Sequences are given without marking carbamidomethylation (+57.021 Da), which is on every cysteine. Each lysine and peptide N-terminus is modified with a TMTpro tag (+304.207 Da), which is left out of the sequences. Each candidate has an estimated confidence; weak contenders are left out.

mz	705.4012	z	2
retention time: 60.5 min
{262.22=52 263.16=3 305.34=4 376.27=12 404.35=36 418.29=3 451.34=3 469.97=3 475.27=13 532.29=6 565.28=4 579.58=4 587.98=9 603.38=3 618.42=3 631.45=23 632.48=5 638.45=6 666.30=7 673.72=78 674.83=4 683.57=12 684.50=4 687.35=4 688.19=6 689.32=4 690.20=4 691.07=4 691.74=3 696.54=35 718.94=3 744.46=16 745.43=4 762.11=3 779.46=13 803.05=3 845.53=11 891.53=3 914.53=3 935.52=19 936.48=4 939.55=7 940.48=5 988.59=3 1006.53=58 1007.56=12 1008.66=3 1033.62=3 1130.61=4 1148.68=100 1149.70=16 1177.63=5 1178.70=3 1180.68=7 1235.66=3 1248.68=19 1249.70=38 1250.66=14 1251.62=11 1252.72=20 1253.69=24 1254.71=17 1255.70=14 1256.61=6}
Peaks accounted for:
- 262.22: y2
- 565.28: y5
- 666.30: y6
- 779.46: y7
- 935.52: y9
- 1006.53: y10
- 404.35: b1
- 475.27: b2
- 532.29: b3
- 631.45: b4
- 744.46: b5
- 845.53: b6
- 1033.62: b8
- 1148.68: b9
- 1235.66: b10
- 988.59: y10-18
- 914.53: b7-18
- 1130.61: b9-18
- 376.27: a1
- 603.38: a4
- 696.54: p-18^2
- 632.48: b4 iso1
- 745.43: b5 iso1
- 936.48: y9 iso1
- 1007.56: y10 iso1
- 1149.70: b9 iso1
Peptide: VAGVLTSTDSR
Probability correct: 99%
Other candidates: -
Mods: only the fixed ones
Molecular formula: C53[13C]7H105N15[15N]2O21
Error: +2.3 ppm
Backbone bonds with an ion: 9 of 10
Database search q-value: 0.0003
Protein match: Metalloendopeptidase (Tll1, D3Z8U5)
Residues: 428-438
Protein's organism: Rattus norvegicus

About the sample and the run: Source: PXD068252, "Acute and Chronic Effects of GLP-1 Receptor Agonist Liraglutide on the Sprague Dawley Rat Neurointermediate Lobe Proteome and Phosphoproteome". Sampled organism(s): Rattus norvegicus. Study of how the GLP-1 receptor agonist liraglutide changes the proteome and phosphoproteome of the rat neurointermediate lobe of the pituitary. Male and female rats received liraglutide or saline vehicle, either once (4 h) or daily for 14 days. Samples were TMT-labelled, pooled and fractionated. Recorded for this sample: material: neurointermediate lobe of pituitary; strain: Sprague Dawley; fraction: 12. The enzyme used for digestion was trypsin. MS instrument: Orbitrap Fusion Lumos | fragmentation: CID. Fragment m/z values are accurate only to about 0.5.